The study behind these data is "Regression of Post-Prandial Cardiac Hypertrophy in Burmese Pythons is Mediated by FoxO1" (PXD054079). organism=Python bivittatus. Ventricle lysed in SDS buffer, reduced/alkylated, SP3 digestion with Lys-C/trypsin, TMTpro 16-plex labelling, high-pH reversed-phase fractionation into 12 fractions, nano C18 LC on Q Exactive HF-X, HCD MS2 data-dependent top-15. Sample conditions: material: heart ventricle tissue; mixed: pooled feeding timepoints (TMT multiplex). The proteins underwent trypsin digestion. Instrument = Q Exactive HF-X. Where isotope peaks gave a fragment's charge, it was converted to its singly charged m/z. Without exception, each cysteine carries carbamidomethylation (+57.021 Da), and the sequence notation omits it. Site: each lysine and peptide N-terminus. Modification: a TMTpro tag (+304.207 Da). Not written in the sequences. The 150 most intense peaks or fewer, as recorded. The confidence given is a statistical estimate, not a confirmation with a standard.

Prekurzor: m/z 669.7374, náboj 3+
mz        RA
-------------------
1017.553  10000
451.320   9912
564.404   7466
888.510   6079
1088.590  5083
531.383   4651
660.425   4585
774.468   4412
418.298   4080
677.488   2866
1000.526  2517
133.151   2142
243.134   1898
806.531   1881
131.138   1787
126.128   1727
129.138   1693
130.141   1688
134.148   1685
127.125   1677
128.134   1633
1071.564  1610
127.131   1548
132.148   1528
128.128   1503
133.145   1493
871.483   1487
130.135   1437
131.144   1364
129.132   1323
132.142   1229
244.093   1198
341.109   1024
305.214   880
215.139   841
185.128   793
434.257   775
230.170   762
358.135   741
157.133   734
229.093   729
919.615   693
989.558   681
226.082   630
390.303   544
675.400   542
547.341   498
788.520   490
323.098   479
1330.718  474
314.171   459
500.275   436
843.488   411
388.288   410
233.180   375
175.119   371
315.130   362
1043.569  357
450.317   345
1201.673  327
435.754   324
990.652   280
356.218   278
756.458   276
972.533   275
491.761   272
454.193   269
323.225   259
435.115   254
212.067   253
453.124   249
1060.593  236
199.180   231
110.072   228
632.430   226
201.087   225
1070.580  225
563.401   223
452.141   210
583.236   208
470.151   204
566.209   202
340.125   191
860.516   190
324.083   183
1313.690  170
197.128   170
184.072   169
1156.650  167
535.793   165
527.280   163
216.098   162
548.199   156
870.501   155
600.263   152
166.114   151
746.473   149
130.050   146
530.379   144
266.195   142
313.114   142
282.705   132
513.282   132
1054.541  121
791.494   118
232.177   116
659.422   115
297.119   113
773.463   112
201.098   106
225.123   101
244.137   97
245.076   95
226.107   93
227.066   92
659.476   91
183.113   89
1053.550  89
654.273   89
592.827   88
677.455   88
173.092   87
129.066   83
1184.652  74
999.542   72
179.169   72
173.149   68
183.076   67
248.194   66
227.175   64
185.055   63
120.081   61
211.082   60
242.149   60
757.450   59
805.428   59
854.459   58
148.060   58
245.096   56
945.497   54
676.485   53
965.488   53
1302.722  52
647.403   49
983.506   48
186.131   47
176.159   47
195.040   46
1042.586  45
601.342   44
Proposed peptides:
1. ILENNEALELLK - 99%
Molecular formula: C78[13C]14H157N17[15N]4O27
Calculated monoisotopic mass: 2006.1909 Da
Mass error: -0.3 ppm
Intensity explained: 88%
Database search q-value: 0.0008
From protein: Alpha-enolase (LOC103048343, A0A9F2WH56)
Residues: 217-228
Stretches of unproven order: none
Assigned peaks: reporter ion (126.128); reporter ion (127.125); reporter ion (127.131); reporter ion (128.128); reporter ion (128.134); reporter ion (129.132); reporter ion (129.138); reporter ion (130.135); reporter ion (130.141); reporter ion (131.138); reporter ion (131.144); reporter ion (132.142); reporter ion (132.148); reporter ion (133.145); reporter ion (133.151); reporter ion (134.148); int(AL-CO) (157.133); int(EA-CO) (173.092); int(EA-H2O) (183.076); int(AL) (185.128); int(AL) iso1 (186.131); int(LL-CO) (199.180); int(EA) (201.087); int(NN-CO) (201.098); int(LE-CO) (215.139); int(EN-CO) (216.098); int(LE-H2O) (225.123); int(EN-H2O) (226.082); int(LL) (227.175); int(NN) (229.093); int(LE) (243.134); int(EN) (244.093); int(LE) iso1 (244.137); int(EN) iso1 (245.096); y(2) 2+ (282.705); int(NEA-H2O) (297.119); intact tag (305.214); int(EAL) (314.171); int(NEA) (315.130); int(ENN-H2O) (340.125); int(LEL) (356.218); int(ENN) (358.135); a(1) (390.303); b(1) (418.298); y(1) (451.320); b(2) (531.383); y(2) (564.404); a(3) (632.430); y(3)-H2O (659.476); b(3) (660.425); y(3) (677.488); a(4) (746.473); b(4)-H2O (756.458); b(4) (774.468); y(4)-H2O (788.520); y(4) (806.531); a(5) (860.516); b(5)-H2O (870.501); b(5)-NH3 (871.483); b(5) (888.510); y(5) (919.615); a(6) (989.558); y(6) (990.652); b(6)-H2O (999.542); b(6)-NH3 (1000.526); b(6) (1017.553); a(7) (1060.593); b(7)-H2O (1070.580); b(7)-NH3 (1071.564); b(7) (1088.590); b(8)-NH3 (1184.652); b(8) (1201.673); a(9) (1302.722); b(9)-NH3 (1313.690); b(9) (1330.718)